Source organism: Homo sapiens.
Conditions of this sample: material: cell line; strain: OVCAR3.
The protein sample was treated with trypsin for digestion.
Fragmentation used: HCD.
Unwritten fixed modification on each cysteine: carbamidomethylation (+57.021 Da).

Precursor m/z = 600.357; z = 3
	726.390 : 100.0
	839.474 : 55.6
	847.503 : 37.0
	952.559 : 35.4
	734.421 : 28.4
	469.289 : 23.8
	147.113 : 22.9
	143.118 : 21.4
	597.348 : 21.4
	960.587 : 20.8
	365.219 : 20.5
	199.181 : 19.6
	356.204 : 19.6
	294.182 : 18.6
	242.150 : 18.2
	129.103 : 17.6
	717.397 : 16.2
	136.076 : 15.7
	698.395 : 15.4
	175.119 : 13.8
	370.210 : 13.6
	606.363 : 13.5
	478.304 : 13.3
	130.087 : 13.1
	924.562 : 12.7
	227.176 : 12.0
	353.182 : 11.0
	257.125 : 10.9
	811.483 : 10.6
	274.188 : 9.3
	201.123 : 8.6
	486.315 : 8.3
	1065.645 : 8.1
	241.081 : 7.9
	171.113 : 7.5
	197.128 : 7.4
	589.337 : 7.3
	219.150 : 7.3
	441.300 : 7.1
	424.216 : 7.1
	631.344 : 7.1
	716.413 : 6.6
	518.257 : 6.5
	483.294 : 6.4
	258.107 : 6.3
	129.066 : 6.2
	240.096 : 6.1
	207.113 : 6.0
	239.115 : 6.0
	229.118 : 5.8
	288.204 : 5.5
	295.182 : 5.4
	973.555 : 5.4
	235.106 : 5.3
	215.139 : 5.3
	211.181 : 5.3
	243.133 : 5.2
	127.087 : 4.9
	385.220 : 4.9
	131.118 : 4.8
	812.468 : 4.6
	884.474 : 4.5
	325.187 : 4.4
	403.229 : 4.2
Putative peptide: RAQLQELLLQQIAFK
Confidence: very strong, 99%
Competing matches: none found
Modifications: none | Monoisotopic mass: 1798.0465 Da | Share of listed intensity explained: 73% | Source protein: Transcription factor Dp-2 (TFDP2, Q14188) | Residues: 235-249
Peak labels: y1 at 147.113 | y2 at 294.182 | y3 at 365.219 | y4 at 478.304 | y5 at 606.363 | y6 at 734.421 | y7 at 847.503 | y8 at 960.587 | b3 at 356.204 | b4 at 469.289 | b5 at 597.348 | b6 at 726.390 | b7 at 839.474 | b8 at 952.559 | b9 at 1065.645 | y1-H2O at 129.103 | y1-NH3 at 130.087 | y5-NH3 at 589.337 | y6-NH3 at 717.397 | a6 at 698.395 | a7 at 811.483 | a8 at 924.562 | int(LL-CO) at 199.181 | int(EL-CO) at 215.139 | int(LL) at 227.176 | int(QE-H2O) at 240.096 | int(QL) at 242.150 | int(EL) at 243.133 | int(QQ) at 257.125 | int(QE) at 258.107 | int(QLQ) at 370.210 | int(LLQQ) at 483.294